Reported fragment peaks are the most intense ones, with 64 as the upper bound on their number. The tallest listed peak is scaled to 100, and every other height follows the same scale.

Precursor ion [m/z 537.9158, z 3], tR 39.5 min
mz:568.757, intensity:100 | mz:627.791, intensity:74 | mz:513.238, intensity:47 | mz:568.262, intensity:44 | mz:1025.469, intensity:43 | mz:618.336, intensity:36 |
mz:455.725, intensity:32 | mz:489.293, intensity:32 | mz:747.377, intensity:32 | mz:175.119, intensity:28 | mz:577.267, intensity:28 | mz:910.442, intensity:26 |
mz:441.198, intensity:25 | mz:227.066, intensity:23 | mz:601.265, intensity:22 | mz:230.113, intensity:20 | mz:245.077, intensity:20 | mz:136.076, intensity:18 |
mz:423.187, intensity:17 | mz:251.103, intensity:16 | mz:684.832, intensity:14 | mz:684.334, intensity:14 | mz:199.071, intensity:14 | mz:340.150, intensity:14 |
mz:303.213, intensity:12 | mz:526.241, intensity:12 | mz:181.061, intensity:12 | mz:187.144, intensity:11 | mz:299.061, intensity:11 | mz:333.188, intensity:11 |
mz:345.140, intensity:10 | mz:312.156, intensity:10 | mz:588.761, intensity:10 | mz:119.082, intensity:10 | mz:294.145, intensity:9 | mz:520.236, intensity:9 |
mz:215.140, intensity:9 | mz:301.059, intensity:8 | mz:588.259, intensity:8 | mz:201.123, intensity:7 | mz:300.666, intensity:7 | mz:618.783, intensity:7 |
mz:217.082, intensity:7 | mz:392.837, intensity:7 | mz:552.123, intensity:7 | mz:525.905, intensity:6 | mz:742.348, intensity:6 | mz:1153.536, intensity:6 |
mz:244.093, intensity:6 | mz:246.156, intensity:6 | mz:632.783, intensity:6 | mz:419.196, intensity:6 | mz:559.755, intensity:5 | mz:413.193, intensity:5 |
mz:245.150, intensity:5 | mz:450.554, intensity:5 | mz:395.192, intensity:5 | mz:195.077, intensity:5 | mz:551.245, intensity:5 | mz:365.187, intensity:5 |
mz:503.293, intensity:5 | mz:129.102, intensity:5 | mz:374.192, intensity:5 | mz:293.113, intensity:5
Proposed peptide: EDLTQDYEEWKR (confidence 99%)
Modified residues: none; Chemical formula: C70H102N18O26; Monoisotopic mass: 1610.7213 Da; Mass error: +2.7 ppm; Precursor neutral mass: 1610.726 Da
Matched peaks: 175.119 y1+ +R, 303.213 y2+ +K, 489.293 y3+ +W, 245.150 y3++, 618.336 y4+ +E, 747.377 y5+ +E, 374.192 y5++, 910.442 y6+ +Y, 455.725 y6++, 1025.469 y7+ +D, 513.238 y7++, 1153.536 y8+ +Q, 577.267 y8++, 627.791 y9++ +T, 684.334 y10++ +L, 245.077 b2+ +ED, 300.666 y4-H2O++, 365.187 y5-H2O++, 568.262 y8-H2O++, 568.757 y8-NH3++, 618.783 y9-H2O++, 227.066 b2-H2O+, 340.150 b3-H2O+, 441.198 b4-H2O+, 217.082 a2+, 187.144 LT-CO internal, 215.140 LT internal, 230.113 TQ internal, 244.093 QD internal, 293.113 YE internal, 345.140 TQD internal, 136.076 Y immonium, 684.832 y10++ iso1

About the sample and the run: Sample: Homo sapiens. Ion dissociation was performed by HCD.